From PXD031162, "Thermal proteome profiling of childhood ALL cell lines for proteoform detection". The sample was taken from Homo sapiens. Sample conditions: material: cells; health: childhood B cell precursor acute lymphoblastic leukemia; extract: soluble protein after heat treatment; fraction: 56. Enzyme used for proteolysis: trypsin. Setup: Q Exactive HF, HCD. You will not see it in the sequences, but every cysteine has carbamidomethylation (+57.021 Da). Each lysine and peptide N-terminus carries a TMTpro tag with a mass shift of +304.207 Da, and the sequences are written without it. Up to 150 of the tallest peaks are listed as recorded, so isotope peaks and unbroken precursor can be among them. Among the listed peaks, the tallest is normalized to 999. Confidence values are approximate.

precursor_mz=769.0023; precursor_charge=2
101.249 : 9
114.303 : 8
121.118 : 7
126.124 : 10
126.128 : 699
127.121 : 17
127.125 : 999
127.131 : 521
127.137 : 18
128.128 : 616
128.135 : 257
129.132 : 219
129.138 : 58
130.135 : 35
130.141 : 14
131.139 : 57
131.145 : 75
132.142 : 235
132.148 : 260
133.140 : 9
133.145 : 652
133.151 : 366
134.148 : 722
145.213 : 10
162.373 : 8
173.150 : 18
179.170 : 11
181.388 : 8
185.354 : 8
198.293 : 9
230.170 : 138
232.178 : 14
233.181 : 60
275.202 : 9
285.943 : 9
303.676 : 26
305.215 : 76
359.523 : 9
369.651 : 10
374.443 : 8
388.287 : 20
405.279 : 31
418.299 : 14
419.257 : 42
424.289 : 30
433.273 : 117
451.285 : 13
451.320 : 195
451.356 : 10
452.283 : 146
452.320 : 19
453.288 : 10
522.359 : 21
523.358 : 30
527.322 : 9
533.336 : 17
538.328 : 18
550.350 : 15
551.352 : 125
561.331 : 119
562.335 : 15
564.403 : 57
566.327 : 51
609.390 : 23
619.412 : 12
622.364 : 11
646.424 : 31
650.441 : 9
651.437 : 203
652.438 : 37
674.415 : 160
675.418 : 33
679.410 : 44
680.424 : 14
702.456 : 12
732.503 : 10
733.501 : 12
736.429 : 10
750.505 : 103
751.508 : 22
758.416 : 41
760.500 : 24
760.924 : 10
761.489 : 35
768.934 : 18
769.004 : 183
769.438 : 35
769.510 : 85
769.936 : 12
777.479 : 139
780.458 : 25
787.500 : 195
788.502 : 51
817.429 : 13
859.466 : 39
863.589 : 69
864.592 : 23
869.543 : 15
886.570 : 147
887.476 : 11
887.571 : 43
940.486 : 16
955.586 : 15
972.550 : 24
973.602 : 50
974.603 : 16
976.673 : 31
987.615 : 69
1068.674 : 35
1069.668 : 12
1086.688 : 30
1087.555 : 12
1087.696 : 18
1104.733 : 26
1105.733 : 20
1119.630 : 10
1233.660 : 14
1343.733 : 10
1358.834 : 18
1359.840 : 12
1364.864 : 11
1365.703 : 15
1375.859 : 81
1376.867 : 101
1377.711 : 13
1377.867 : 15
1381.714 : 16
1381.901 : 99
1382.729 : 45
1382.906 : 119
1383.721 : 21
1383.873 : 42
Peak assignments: y1+ 451.320; y2+ 564.403; y3+ 651.437; y4+ 750.505; y5+ 863.589; y6+ 976.673; y7+ 1104.733; b1+ 433.273; b2+ 561.331; b3+ 674.415; b4+ 787.500; b5+ 886.570; b6+ 973.602; b7+ 1086.688; b5-NH3+ 869.543; b6-H2O+ 955.586; b7-H2O+ 1068.674; a1+ 405.279; a2+ 533.336; a3+ 646.424; p++ 769.004; tag ion 305.215; reporter ion 126.124; reporter ion 126.128; reporter ion 127.121; reporter ion 127.125; reporter ion 127.131; reporter ion 127.137; reporter ion 128.128; reporter ion 128.135; reporter ion 129.132; reporter ion 129.138; reporter ion 130.135; reporter ion 130.141; reporter ion 131.139; reporter ion 131.145; reporter ion 132.142; reporter ion 132.148; reporter ion 133.140; reporter ion 133.145; reporter ion 133.151; reporter ion 134.148; y1+ isotope 452.320; b2+ isotope 562.335; y3+ isotope 652.438; b3+ isotope 675.418; y4+ isotope 751.508; p++ isotope 769.510; b4+ isotope 788.502; y5+ isotope 864.592; b5+ isotope 887.571; b6+ isotope 974.603; b7-H2O+ isotope 1069.668; b7+ isotope 1087.696; y7+ isotope 1105.733
What it could be:
  QQLLVSLK, 99%
Mods: only the fixed ones
Elemental formula: C58[13C]14H127N13[15N]4O18
Error: +0.3 ppm
Share of listed intensity explained: 78%
Cleavages seen: 7 of 7
Measured neutral mass: 1535.990 Da
Probably mixed in: NFITCFK [z=2] - b2+ 566.327; b3+ 679.410; y3+ 758.416; b4+ 780.458; y4+ 859.466; b5+ 940.486; y5+ 972.550; b6+ 1087.555